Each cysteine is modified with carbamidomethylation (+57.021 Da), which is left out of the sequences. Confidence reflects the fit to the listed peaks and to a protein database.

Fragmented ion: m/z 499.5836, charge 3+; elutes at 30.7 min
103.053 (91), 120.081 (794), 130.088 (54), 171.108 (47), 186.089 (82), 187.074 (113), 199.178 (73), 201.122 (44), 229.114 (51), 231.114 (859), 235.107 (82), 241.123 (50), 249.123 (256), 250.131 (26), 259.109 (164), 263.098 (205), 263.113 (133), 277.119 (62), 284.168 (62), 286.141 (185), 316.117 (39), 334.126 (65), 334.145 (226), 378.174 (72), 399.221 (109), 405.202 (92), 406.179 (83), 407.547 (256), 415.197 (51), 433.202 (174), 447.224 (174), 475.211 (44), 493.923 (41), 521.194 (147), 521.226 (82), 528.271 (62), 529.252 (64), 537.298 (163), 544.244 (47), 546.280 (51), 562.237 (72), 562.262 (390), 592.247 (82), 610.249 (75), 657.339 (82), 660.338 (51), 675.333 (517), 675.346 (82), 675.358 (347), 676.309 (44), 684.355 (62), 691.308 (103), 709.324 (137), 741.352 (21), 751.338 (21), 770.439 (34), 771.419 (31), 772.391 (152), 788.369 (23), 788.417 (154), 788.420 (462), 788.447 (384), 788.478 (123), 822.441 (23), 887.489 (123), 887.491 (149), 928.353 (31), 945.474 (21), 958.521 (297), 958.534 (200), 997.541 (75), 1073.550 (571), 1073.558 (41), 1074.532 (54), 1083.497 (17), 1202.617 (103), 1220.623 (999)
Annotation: 284.168 y2 | 562.262 y4 | 675.346 y5 | 788.420 y6 | 887.491 y7 | 958.534 y8 | 1073.558 y9 | 1220.623 y10 | 407.547 y10^3 | 684.355 y11^2 | 277.119 b2 | 610.249 b5 | 709.324 b6 | 130.088 y1-17 | 544.244 y4-18 | 657.339 y5-18 | 771.419 y6-17 | 528.271 y9-18^2 | 1202.617 y10-18 | 259.109 b2-18 | 406.179 b3-18 | 521.194 b4-18 | 592.247 b5-18 | 691.308 b6-18 | 249.123 a2 | 286.141 int DAV | 399.221 int DAVI | 120.081 imm(F)
Call: EFFDAVIIDYHK
Match confidence: high, 99%
Formula: C72H101N15O20
Calculated mass: 1495.7347 Da
Cleavages seen: 9 of 11
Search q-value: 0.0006

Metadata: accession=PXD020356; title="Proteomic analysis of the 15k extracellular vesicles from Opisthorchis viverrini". This one is from Opisthorchis viverrini. The sample: material: extracellular vesicles pelleting at 15,000 g (microvesicles); extract: EV cargo (luminal) proteins. The digesting enzyme was trypsin. MS used: TripleTOF 6600.